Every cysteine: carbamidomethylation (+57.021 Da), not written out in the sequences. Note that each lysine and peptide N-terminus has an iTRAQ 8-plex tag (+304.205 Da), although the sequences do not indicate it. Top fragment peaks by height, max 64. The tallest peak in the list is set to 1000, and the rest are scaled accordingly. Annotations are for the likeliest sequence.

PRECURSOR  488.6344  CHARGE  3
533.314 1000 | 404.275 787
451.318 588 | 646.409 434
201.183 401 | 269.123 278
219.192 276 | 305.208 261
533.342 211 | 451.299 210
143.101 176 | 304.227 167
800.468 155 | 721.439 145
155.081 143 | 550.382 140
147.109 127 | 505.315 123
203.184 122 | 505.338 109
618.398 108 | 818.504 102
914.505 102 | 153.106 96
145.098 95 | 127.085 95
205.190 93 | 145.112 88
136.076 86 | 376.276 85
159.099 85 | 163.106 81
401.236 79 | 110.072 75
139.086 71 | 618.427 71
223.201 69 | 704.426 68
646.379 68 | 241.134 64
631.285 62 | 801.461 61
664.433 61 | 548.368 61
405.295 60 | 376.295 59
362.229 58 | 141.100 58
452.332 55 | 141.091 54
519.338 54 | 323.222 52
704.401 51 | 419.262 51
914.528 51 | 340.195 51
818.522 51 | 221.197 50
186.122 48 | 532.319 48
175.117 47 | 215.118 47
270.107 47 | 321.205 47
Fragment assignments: 451.318 -> y1, 550.382 -> y2, 664.433 -> y3, 721.439 -> y4, 818.504 -> y5, 404.275 -> b1, 533.314 -> b2, 646.409 -> b3, 800.468 -> b5, 914.528 -> b6, 533.342 -> y2-NH3, 704.426 -> y4-NH3, 801.461 -> y5-NH3, 401.236 -> y5-NH3++, 376.295 -> a1, 505.338 -> a2, 618.427 -> a3, 127.085 -> int(PG-CO), 155.081 -> int(PG), 269.123 -> int(PGN), 305.208 -> cleaved tag
Candidate: VELPGNVK (confidence 99%)
Error: -10.6 ppm
Backbone bonds with an ion: 7 of 7
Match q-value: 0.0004
Observed mass: 1462.881 Da
Order taken from the database: none

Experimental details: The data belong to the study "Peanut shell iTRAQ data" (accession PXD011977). Source organism: Arachis hypogaea. Proteolytic enzyme: trypsin. Run on TripleTOF 5600.